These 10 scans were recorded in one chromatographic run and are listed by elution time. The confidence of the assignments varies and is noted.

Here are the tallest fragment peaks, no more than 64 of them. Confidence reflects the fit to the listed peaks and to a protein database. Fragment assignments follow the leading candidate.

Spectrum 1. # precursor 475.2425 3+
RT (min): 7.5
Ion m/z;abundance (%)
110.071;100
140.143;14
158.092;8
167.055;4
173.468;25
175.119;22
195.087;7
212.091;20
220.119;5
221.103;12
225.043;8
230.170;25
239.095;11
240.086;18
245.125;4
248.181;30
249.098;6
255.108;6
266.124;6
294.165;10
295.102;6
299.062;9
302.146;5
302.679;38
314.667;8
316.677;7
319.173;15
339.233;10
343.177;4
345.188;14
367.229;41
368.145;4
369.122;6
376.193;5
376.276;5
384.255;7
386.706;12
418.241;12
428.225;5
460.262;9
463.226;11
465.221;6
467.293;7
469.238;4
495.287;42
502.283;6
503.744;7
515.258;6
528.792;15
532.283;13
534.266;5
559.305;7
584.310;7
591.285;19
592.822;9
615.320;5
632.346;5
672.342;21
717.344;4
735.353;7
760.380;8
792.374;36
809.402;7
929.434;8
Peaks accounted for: {"175.119": "y1", "376.193": "y4", "463.226": "y5", "534.266": "y6", "591.285": "y7", "502.283": "b4", "559.305": "b5", "760.380": "b8", "158.092": "y1-NH3", "230.170": "tag ion"}
Likeliest peptide: [+229.1629]-SGAGGSGGAGASSGGR via the M+2 peak (prob. 90%)
Explained intensity: 14%
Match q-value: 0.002
Organism: Chaetomium thermophilum

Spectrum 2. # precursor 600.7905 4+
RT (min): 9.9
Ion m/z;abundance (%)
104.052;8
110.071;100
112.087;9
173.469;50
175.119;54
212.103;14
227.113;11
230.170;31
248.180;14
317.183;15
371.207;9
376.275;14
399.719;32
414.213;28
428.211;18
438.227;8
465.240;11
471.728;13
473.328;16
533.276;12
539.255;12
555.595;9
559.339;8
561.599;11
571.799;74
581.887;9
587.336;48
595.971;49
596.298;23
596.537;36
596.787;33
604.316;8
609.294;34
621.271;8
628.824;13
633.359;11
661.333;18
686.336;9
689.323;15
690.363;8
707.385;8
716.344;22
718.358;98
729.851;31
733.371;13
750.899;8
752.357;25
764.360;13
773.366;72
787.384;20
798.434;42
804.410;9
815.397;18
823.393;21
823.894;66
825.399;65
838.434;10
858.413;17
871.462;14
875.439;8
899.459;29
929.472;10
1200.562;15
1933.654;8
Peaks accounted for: {"175.119": "y1", "689.323": "y7", "899.459": "y9", "571.799": "y11^2", "628.824": "y12^2", "686.336": "y13^2", "729.851": "y14^2", "773.366": "y15^2", "561.599": "y16^3", "533.276": "b3", "604.316": "b4", "661.333": "b5", "718.358": "b6", "428.211": "b7^2", "471.728": "b8^2", "764.360": "y15-H2O^2", "621.271": "b11-NH3^2", "690.363": "a6", "596.537": "p-NH3^4", "110.071": "immonium H", "112.087": "immonium R-NH3", "230.170": "tag ion", "596.787": "p-NH3^4 iso1"}
Likeliest peptide: [+229.1629]-ESSAGGHSSN[+0.9840]NSRPISPSAGDR (prob. 65%) / [+229.1629]-ESSAGGHSSNN[+0.9840]SRPISPSAGDR (prob. 35%)
These differ only in where the modification sits.
Organism: Chaetomium thermophilum

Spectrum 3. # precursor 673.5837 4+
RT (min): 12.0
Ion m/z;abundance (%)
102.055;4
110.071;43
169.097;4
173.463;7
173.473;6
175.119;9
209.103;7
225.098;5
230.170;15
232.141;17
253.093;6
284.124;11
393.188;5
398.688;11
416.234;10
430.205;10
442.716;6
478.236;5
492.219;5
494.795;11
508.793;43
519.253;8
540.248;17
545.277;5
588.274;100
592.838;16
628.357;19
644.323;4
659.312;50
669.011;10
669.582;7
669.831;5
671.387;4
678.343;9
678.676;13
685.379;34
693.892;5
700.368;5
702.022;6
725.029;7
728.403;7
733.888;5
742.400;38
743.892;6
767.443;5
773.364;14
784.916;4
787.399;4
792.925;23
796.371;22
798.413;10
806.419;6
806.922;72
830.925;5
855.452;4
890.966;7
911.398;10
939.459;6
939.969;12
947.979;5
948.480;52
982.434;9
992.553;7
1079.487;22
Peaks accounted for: no ion series assigned
Likeliest peptide: no reliable match

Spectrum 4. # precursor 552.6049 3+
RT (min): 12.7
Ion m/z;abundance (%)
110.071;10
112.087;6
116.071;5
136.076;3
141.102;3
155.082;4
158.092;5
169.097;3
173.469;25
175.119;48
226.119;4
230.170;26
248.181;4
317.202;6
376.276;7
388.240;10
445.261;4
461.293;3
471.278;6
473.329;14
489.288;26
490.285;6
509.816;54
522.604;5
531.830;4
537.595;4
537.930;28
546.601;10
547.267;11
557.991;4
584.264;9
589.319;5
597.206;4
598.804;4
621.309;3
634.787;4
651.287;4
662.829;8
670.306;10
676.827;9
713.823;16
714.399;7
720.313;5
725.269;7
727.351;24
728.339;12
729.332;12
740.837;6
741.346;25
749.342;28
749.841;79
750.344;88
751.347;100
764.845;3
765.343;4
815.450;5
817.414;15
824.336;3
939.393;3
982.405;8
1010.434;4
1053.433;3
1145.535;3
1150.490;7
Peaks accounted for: {"175.119": "y1", "584.264": "y10^2", "634.787": "y11^2", "670.306": "y12^2", "317.202": "b1", "388.240": "b2", "489.288": "b3", "714.399": "b6", "815.450": "b7", "158.092": "y1-NH3", "597.206": "y4-NH3", "725.269": "y5-NH3", "824.336": "y6-NH3", "982.405": "y8-NH3", "1053.433": "y9-NH3", "1150.490": "y10-NH3", "471.278": "b3-H2O", "461.293": "a3", "546.601": "p-H2O^3", "226.119": "int PAG", "112.087": "immonium R-NH3", "230.170": "tag ion"}
Likeliest peptide: [+229.1629]-SATPAGTVQC[+57.0215]QER with a sodium ion in place of a proton (+21.982 Da); the site is not settled (prob. 90%)
Organism: Chaetomium thermophilum

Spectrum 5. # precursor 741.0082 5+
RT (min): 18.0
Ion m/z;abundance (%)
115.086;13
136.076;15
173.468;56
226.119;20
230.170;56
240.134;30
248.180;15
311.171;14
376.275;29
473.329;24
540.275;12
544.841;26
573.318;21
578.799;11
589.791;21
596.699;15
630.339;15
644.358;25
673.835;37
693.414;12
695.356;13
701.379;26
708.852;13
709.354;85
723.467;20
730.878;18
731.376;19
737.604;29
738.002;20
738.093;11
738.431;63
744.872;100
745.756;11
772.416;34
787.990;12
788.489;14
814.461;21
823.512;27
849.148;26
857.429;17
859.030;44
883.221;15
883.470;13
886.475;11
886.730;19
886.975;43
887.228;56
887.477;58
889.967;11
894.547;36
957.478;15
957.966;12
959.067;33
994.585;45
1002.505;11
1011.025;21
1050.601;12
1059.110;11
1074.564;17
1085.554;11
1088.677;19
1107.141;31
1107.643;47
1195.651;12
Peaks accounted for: no ion series assigned
Likeliest peptide: not identified

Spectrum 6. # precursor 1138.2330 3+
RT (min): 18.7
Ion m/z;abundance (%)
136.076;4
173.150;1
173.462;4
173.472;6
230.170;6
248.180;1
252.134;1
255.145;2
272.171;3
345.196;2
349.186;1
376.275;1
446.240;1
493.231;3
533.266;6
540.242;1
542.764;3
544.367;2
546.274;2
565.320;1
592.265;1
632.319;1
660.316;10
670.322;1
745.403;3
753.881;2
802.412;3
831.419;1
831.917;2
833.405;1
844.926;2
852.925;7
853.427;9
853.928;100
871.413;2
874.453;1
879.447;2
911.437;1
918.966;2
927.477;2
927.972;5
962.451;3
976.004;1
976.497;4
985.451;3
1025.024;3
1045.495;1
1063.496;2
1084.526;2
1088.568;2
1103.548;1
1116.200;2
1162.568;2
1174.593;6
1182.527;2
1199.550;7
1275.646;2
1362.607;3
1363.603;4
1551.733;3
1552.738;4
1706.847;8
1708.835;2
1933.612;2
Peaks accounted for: {"1088.568": "y8", "753.881": "y12^2", "802.412": "y13^2", "879.447": "y15^2", "927.972": "y16^2", "976.497": "y17^2", "1025.024": "y18^2", "345.196": "b1", "546.274": "b3", "660.316": "b4", "871.413": "b6", "985.451": "b7", "1084.526": "b8", "1199.550": "b9", "1362.607": "b10", "918.966": "y16-H2O^2", "1182.527": "b9-NH3", "632.319": "a4", "252.134": "int PPG", "349.186": "int PPPG", "446.240": "int PPPPG", "540.242": "int PNNVD", "136.076": "immonium Y", "230.170": "tag ion", "1363.603": "b10 iso1"}
Likeliest peptide: [+229.1629]-DSNNPNNVDYPPPPGPPPSHANSNN[+0.9840]NK[+229.1629]P via the M+2 peak (prob. 25%) / [+229.1629]-DSNNPNNVDYPPPPGPPPSHAN[+0.9840]SNNNK[+229.1629]P via the M+2 peak (prob. 25%) / [+229.1629]-DSNNPNNVDYPPPPGPPPSHANSN[+0.9840]NNK[+229.1629]P via the M+2 peak (prob. 25%) / [+229.1629]-DSNNPNNVDYPPPPGPPPSHANSNNN[+0.9840]K[+229.1629]P via the M+2 peak (prob. 15%)
Organism: Chaetomium thermophilum

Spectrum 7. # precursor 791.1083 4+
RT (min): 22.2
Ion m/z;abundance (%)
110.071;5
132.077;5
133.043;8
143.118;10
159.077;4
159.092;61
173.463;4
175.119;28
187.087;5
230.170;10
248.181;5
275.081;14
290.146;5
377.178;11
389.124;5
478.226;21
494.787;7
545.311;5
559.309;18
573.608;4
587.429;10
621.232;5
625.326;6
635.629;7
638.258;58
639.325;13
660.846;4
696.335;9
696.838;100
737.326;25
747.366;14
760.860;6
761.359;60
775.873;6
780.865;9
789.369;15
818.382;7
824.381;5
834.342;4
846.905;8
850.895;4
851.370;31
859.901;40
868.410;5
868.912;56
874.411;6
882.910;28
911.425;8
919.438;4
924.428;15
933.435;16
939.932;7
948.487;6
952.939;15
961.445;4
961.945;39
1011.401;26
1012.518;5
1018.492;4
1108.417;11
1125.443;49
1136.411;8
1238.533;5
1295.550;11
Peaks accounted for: {"175.119": "y1", "290.146": "y2", "377.178": "y3", "478.226": "y4", "638.258": "y5", "737.326": "y6", "851.370": "y7", "1011.401": "y8", "1125.443": "y9", "1238.533": "y10", "1295.550": "y11", "587.429": "b1", "494.787": "b5^2", "559.309": "b6^2", "639.325": "b7^2", "696.838": "b8^2", "761.359": "b9^2", "882.910": "b11^2", "933.435": "b12^2", "961.945": "b13^2", "1018.492": "b14^2", "621.232": "y5-NH3", "834.342": "y7-NH3", "1108.417": "y9-NH3", "780.865": "b10-H2O^2", "924.428": "b12-H2O^2", "952.939": "b13-H2O^2", "159.077": "int TG", "275.081": "int NC[+57.0215]", "389.124": "int NC[+57.0215]N", "133.043": "immonium C(cam)", "159.092": "immonium W", "230.170": "tag ion"}
Likeliest peptide: [+229.1629]-K[+229.1629]GPSC[+57.0215]EC[+57.0215]DEGWTGINC[+57.0215]NVC[+57.0215]TSDR via the M+1 peak (prob. 99%)
Explained intensity: 72%
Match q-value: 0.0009
Organism: Chaetomium thermophilum

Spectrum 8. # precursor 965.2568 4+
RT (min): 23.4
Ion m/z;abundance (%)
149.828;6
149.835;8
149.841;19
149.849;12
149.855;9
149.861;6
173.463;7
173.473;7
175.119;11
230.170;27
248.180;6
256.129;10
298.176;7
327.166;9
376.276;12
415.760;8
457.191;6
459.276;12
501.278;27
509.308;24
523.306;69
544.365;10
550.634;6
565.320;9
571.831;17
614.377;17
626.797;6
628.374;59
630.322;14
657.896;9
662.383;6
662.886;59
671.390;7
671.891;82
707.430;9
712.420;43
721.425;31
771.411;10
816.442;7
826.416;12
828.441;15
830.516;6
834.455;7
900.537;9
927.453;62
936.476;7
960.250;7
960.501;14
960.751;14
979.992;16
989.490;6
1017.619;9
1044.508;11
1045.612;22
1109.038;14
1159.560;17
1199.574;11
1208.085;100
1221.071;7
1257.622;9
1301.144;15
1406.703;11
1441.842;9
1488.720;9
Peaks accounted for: {"175.119": "y1", "501.278": "y5", "630.322": "y6", "927.453": "y9", "828.441": "y13^2", "936.476": "y15^2", "979.992": "y16^2", "1044.508": "y17^2", "1109.038": "y18^2", "1159.560": "y19^2", "1208.085": "y20^2", "1257.622": "y21^2", "1301.144": "y22^2", "830.516": "b3", "415.760": "b3^2", "459.276": "b4^2", "1045.612": "b5", "523.306": "b5^2", "571.831": "b6^2", "628.374": "b7^2", "671.891": "b8^2", "1441.842": "b9", "721.425": "b9^2", "1199.574": "y20-NH3^2", "662.886": "b8-H2O^2", "712.420": "b9-H2O^2", "960.250": "p-H2O^4", "960.501": "p-NH3^4", "298.176": "int PLS", "327.166": "int PAAS", "457.191": "int PTEE", "230.170": "tag ion", "960.751": "p-NH3^4 iso1"}
Likeliest peptide: [+229.1629]-NK[+229.1629]ESQPLSVPTEESSEWNAK[+229.1629]PAEEPAASR via the M+2 peak (prob. 99%)
Explained intensity: 74%
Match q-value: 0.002
Organism: Chaetomium thermophilum

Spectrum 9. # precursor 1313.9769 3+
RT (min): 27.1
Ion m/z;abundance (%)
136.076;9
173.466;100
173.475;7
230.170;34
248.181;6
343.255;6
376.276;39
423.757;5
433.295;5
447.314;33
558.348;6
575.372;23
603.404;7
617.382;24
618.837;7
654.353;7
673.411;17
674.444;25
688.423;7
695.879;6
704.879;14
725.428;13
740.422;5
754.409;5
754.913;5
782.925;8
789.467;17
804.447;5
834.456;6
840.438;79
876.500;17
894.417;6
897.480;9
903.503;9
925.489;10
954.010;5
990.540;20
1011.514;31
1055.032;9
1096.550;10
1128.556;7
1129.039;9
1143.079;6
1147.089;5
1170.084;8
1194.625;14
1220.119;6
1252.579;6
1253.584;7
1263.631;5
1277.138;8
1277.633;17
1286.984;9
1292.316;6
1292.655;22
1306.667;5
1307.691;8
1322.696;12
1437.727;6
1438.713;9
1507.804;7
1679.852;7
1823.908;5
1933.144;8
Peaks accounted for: {"376.276": "y1", "447.314": "y2", "575.372": "y3", "674.444": "y4", "789.467": "y5", "876.500": "y6", "990.540": "y7", "1194.625": "y9", "1322.696": "y10", "1437.727": "y11", "725.428": "b5", "618.837": "b11^2", "1307.691": "b12", "654.353": "b12^2", "704.879": "b13^2", "1507.804": "b14", "754.409": "b14^2", "782.925": "b15^2", "1679.852": "b16", "840.438": "b16^2", "925.489": "b18^2", "954.010": "b19^2", "1011.514": "b20^2", "1055.032": "b21^2", "1128.556": "b22^2", "558.348": "y3-NH3", "695.879": "b13-H2O^2", "1292.316": "p-CH4SO^3", "230.170": "tag ion", "754.913": "b14^2 iso1", "1292.655": "p-CH4SO^3 iso1"}
Likeliest peptide: [+229.1629]-GGPQRPGQTGAATVGDIGGDSM[+15.9949]FVDQGFNSDVQAK[+229.1629] via the M+1 peak (prob. 95%)
Explained intensity: 59%
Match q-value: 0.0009
Organism: Chaetomium thermophilum

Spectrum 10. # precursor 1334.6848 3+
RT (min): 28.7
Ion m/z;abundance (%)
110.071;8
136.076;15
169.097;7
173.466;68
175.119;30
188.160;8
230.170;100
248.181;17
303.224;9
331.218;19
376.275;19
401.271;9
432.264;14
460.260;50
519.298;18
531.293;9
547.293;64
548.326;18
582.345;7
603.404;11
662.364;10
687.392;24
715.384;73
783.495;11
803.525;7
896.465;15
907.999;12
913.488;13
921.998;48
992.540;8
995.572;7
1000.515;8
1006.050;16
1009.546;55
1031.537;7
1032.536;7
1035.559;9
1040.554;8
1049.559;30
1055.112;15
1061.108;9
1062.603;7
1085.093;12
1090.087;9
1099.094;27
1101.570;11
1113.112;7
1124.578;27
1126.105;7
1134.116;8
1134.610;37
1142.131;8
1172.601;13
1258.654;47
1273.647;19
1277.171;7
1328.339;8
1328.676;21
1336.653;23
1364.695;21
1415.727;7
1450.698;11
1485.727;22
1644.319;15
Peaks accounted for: {"175.119": "y1", "548.326": "y4", "662.364": "y5", "896.465": "y7", "1009.546": "y8", "1124.578": "y9", "1336.653": "y11", "1450.698": "y12", "1258.654": "y21^2", "1364.695": "y23^2", "331.218": "b1", "460.260": "b2", "547.293": "b3", "715.384": "b5", "913.488": "b7", "1000.515": "b8", "1101.570": "b9", "1172.601": "b10", "1273.647": "b11", "1485.727": "b13", "921.998": "b14^2", "1006.050": "b16^2", "1049.559": "b17^2", "1099.094": "b18^2", "1134.610": "b19^2", "531.293": "y4-NH3", "1040.554": "b17-H2O^2", "1090.087": "b18-H2O^2", "1126.105": "b19-NH3^2", "303.224": "a1", "432.264": "a2", "519.298": "a3", "687.392": "a5", "1328.339": "p-H2O^3", "1328.676": "p-NH3^3", "169.097": "int PA", "136.076": "immonium Y", "230.170": "tag ion"}
Likeliest peptide: [+229.1629]-TESPAPTSTATPDK[+229.1629]PASVAPGENPDDISFNPYIR via the M+1 peak (prob. 99%)
Explained intensity: 76%
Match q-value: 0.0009
Organism: Chaetomium thermophilum

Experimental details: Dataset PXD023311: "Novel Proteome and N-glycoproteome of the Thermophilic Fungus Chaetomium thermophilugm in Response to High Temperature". Sampled organism(s): Thermochaetoides thermophila. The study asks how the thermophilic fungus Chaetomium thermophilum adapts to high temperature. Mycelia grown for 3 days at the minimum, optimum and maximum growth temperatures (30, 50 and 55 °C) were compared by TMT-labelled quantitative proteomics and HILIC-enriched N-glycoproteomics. Recorded for this sample: strain: CGMCC 3.17990; material: mycelium; medium: CCM medium; time: 3 days growth; temperature: 30, 50 and 55 °C mixed in one TMT set; fraction: 4. Digested with trypsin. Instrument = Q Exactive Plus; fragmentation = HCD.